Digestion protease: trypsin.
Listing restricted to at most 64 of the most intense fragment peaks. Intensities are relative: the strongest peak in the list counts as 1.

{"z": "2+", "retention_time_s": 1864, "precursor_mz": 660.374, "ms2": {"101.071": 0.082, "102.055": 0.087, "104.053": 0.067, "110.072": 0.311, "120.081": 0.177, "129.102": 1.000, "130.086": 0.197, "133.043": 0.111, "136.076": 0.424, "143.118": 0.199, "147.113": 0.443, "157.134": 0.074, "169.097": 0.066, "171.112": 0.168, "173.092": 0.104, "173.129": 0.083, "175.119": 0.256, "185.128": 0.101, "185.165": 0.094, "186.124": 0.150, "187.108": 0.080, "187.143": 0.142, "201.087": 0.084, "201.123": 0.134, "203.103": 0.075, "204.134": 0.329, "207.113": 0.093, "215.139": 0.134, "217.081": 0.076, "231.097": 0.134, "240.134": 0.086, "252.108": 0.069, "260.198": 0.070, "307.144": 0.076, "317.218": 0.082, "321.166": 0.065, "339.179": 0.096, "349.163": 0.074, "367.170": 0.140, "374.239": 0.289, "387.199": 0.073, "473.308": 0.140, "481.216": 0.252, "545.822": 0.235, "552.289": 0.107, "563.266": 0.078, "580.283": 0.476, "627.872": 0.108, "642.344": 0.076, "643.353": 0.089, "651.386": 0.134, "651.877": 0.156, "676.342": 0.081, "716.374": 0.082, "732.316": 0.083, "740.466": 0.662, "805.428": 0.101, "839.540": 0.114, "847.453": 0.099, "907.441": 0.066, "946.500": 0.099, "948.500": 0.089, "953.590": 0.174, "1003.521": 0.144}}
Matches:
  AGTHNVPGIVGLGK - near certain, 99%
Modified residues: none
Chemical formula: C58H98N18O17
Calculated monoisotopic mass: 1318.7357 Da
Share of listed intensity explained: 61%
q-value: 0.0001
Measured neutral mass: 1318.733 Da
Order not fixed by the main ion series: A1-T3, P7-I9
Annotated peaks: y1-H2O at 129.102, y8 at 740.466, b6 at 580.283, y1 at 147.113, y2 at 204.134, immonium H at 110.072, y4 at 374.239, b5 at 481.216, y11²⁺ at 545.822, int GI-CO at 143.118, y1-NH3 at 130.086, y10 at 953.590, int GI at 171.112, y2-H2O at 186.124, b11 at 1003.521, y5 at 473.308, b4 at 367.170, y9 at 839.540, a6 at 552.289, b9 at 847.453, b10 at 946.500, a4 at 339.179, a2 at 101.071, y3 at 317.218, y2-NH3 at 187.108, b6-NH3 at 563.266, b4-H2O at 349.163, int HN at 252.108